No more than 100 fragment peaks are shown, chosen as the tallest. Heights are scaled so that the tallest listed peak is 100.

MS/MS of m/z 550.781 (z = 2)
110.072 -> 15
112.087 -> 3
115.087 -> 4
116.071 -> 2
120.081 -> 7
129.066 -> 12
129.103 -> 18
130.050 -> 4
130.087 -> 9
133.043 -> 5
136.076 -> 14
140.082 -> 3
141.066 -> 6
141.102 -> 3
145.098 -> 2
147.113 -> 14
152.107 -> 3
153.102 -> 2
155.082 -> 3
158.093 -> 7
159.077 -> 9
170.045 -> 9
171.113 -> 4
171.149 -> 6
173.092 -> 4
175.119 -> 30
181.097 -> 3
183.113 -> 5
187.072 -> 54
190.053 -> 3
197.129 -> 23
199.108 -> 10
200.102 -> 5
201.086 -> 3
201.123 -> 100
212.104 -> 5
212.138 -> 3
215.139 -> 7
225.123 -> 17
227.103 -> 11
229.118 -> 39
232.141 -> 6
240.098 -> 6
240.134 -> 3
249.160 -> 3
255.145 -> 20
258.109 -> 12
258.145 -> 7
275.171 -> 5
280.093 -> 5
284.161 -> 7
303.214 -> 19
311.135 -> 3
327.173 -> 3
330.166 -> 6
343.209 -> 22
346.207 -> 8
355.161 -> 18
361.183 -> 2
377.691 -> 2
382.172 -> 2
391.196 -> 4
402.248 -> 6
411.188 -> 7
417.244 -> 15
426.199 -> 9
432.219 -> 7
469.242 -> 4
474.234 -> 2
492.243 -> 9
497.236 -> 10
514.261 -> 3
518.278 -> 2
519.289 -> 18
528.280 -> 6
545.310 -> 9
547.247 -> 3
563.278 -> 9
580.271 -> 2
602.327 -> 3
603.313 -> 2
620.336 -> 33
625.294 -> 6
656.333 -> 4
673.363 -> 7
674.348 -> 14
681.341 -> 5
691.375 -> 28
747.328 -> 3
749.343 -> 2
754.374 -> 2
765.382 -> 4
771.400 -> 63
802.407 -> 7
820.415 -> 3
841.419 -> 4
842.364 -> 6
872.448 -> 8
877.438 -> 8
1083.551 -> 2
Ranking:
1. DLTPEQAAQK - 99%
Modifications: none
Chemical formula: C46H77N13O18
Calculated mass: 1099.5510 Da
Bond coverage: 8 of 9
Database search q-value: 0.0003
Observed mass: 1099.547 Da
Stretches of unproven order: D1-L2
Ions assigned: 147.113 [y_1 +K] | 275.171 [y_2 +Q] | 346.207 [y_3 +A] | 417.244 [y_4 +A] | 545.310 [y_5 +Q] | 674.348 [y_6 +E] | 771.400 [y_7 +P] | 872.448 [y_8 +T] | 229.118 [b_2 +DL] | 330.166 [b_3 +T] | 129.103 [y_1-H2O] | 130.087 [y_1-NH3] | 258.145 [y_2-NH3] | 528.280 [y_5-NH3] | 656.333 [y_6-H2O] | 754.374 [y_7-NH3] | 377.691 [y_7-NH3++] | 201.123 [a_2] | 355.161 [int(PEQ)] | 426.199 [int(PEQA)] | 497.236 [int(PEQAA)] | 625.294 [int(PEQAAQ)]

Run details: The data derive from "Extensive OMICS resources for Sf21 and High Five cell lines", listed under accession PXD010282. The study covers Spodoptera frugiperda and Trichoplusia ni. The sample was digested using trypsin. The software merged each recognised isotope cluster into one peak at charge 1.